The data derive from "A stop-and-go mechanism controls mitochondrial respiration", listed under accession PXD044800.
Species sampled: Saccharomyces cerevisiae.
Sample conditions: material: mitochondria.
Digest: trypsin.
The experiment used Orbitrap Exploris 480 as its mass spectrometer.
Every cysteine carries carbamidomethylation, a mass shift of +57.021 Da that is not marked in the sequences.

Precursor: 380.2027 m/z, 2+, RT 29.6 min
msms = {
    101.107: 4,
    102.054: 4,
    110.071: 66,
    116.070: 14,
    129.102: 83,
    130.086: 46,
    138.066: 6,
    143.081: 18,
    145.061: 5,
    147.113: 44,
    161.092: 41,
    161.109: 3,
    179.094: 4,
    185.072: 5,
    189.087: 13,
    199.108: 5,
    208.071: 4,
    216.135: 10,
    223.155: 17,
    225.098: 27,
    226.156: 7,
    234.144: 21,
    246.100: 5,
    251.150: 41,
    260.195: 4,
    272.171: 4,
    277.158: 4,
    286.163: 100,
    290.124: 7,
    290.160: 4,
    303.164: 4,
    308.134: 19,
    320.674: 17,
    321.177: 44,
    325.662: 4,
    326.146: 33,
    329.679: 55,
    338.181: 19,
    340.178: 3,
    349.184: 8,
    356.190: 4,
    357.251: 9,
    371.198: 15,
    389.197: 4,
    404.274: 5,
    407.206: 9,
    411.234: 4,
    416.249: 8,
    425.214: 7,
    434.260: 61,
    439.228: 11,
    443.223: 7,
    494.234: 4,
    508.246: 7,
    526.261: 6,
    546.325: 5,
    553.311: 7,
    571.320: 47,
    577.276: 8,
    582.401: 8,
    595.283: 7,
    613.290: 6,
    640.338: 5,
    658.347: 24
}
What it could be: {"TSHLSSK": "very high, 99%"}
Mods: none | Chemical formula: C31H54N10O12 | Bonds covered: 6 of 6 | Cleavage: one end was not made by the enzyme
Explained peaks: 101.107 [K immonium]; 110.071 [H immonium]; 129.102 [y1-H2O]; 130.086 [y1-NH3]; 147.113 [y1]; 161.092 [a2]; 189.087 [b2]; 216.135 [y2-H2O]; 223.155 [internal HL-CO]; 225.098 [internal SH]; 234.144 [y2]; 251.150 [internal HL]; 277.158 [y5-H2O(2+)]; 286.163 [y5(2+)]; 303.164 [y3-H2O]; 308.134 [b3-H2O]; 320.674 [y6-H2O(2+)]; 321.177 [y3]; 326.146 [b3]; 329.679 [y6(2+)]; 338.181 [internal SHL]; 371.198 [parent-H2O(2+)]; 411.234 [a4]; 416.249 [y4-H2O]; 425.214 [internal SHLS]; 434.260 [y4]; 439.228 [b4]; 508.246 [b5-H2O]; 526.261 [b5]; 553.311 [y5-H2O]; 571.320 [y5]; 595.283 [b6-H2O]; 613.290 [b6]; 640.338 [y6-H2O]; 658.347 [y6]